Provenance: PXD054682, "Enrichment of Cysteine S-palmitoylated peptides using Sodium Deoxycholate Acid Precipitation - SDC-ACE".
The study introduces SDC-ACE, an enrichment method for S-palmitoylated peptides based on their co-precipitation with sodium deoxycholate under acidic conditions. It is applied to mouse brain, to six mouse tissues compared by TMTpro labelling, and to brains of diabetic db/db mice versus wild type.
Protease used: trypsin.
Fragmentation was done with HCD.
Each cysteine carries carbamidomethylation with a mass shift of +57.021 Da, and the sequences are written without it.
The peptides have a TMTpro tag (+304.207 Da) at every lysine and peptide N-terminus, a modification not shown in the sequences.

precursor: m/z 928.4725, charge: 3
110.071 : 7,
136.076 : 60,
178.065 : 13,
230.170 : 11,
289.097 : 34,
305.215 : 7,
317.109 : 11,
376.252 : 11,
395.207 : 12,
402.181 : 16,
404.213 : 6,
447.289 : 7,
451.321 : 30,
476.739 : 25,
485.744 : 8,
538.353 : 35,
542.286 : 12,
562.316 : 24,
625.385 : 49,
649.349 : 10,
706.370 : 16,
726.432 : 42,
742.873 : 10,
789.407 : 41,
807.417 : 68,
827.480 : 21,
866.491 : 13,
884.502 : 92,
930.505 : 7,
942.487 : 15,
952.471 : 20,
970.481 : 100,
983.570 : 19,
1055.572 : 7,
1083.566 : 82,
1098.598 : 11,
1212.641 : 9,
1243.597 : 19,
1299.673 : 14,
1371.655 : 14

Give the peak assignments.
imm(Y) (136.076), int CQ (289.097), cleaved tag (305.215), int SND (317.109), b1 (376.252), int ICQ (402.181), b2 (447.289), y1 (451.321), y2 (538.353), b3 (562.316), y3 (625.385), b4 (649.349), b5 (706.370), y4 (726.432), b6-H2O (789.407), b6 (807.417), y5 (827.480), y6-H2O (866.491), y6 (884.502), a7 (942.487), b7-H2O (952.471), b7 (970.481), y7 (983.570), a8 (1055.572), b8 (1083.566), y8 (1098.598), y9 (1212.641), b9 (1243.597), y10 (1299.673), b10 (1371.655)

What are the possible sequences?
1) AADSGTYICQLSNDVGTTSSK, probability 99%

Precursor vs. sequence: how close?
Expected m/z 928.4720; deviation +0.6 ppm.

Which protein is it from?
Titin (Ttn, A2ASS6, Mus musculus), residues 5720 to 5740.

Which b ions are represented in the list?
b1, b2, b3, b4, b5, b6, b7, b8, b9 and b10.